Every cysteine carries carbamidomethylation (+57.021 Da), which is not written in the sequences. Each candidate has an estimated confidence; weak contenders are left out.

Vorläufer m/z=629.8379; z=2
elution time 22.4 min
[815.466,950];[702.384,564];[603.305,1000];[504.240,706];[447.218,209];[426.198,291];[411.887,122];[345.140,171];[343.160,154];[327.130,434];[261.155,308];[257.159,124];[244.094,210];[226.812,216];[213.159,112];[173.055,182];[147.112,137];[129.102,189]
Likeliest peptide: GDATVLVVGADNK (0.99)
Modified residues: none | Formula: C53H91N15O20 | Monoisotopic mass: 1257.6565 Da | Error: +3.8 ppm | Cleavages seen: 10 of 12 | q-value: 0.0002 | Residues whose order the peaks leave open: G1-D2, A10-D11
Fragment assignments: y1 at 147.11; y2 at 261.16; y4 at 447.22; y5 at 504.24; y6 at 603.31; y7 at 702.38; y8 at 815.47; b2 at 173.06; b3 at 244.09; b4 at 345.14; y1-H2O at 129.10; b4-H2O at 327.13; b5-H2O at 426.20; internal VL at 213.16; internal VGAD at 343.16

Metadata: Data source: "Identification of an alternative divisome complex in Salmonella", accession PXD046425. Source species: Salmonella enterica subsp. enterica serovar Typhimurium str. SL1344. Sample conditions: strain: SL1344; material: membrane protein pull-down; genotype: deletion of PBP3SAL; medium: LB pH 4.6; time: mid-exponential phase; extract: NP-40 solubilised membrane proteins. The protease here was trypsin. Note that the instrument was Orbitrap Exploris 240.